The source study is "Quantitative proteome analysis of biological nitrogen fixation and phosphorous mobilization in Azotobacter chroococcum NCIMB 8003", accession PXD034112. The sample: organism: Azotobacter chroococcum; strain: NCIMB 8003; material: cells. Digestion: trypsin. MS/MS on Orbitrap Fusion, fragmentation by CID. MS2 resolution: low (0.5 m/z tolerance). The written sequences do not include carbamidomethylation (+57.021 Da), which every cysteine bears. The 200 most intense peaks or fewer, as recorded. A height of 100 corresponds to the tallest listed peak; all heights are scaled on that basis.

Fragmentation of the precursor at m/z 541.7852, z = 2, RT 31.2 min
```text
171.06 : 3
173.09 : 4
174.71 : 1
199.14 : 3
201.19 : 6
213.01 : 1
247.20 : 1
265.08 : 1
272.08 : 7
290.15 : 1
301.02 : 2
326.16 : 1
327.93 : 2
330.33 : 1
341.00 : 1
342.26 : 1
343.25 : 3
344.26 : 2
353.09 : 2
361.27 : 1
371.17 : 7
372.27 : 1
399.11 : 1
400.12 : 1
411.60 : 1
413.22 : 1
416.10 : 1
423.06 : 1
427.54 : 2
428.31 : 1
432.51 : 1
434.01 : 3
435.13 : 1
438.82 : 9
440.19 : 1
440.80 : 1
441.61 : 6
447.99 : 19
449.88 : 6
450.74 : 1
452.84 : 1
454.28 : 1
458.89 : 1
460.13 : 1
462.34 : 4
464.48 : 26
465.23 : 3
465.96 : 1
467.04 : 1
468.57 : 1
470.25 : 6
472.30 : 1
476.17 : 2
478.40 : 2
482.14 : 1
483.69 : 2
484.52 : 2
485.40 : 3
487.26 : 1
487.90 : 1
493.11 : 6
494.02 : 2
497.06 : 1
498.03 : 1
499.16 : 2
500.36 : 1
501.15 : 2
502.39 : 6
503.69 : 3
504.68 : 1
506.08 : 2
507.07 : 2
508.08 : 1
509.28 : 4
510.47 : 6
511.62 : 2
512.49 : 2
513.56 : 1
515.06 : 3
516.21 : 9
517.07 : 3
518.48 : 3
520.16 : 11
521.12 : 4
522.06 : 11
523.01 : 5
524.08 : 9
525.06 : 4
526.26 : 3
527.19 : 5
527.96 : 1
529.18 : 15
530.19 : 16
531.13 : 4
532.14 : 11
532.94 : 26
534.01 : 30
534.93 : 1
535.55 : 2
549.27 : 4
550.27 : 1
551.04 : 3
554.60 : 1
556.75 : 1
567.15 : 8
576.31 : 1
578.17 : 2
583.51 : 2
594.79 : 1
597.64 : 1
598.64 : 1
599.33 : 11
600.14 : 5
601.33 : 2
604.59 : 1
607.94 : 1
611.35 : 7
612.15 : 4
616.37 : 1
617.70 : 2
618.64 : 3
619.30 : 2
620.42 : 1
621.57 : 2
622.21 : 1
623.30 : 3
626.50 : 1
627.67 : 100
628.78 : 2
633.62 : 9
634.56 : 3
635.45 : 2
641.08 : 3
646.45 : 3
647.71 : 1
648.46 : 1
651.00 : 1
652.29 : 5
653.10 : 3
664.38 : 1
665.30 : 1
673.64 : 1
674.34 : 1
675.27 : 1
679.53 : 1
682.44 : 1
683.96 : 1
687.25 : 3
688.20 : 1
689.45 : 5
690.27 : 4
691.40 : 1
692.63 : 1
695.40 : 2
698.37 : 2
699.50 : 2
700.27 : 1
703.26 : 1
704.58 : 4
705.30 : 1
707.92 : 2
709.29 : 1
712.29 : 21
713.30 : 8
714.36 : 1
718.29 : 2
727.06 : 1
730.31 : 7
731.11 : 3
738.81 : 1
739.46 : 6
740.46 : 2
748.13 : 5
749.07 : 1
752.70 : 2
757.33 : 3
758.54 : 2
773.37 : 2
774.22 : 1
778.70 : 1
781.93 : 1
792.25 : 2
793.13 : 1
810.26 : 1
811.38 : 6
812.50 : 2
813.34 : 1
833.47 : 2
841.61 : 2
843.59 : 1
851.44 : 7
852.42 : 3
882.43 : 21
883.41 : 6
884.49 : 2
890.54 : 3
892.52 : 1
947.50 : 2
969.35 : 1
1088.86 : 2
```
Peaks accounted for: 173.09: a2, 201.19: b2, 353.09: b4-H2O, 371.17: b4, 372.27: b4 13C, 516.21: b5-H2O, 517.07: b5-H2O 13C, 532.14: y5-NH3, 532.94: precursor-H2O^2+, 549.27: y5, 550.27: y5 13C, 712.29: y6, 713.30: y6 13C, 811.38: y7, 812.50: y7 13C, 882.43: y8, 883.41: y8 13C
Best hit: TVAVYSTADR
Probability: 99%
PTMs: none; Elemental formula: C46H75N13O17; Intensity explained: 18%; Precursor neutral mass: 1081.556 Da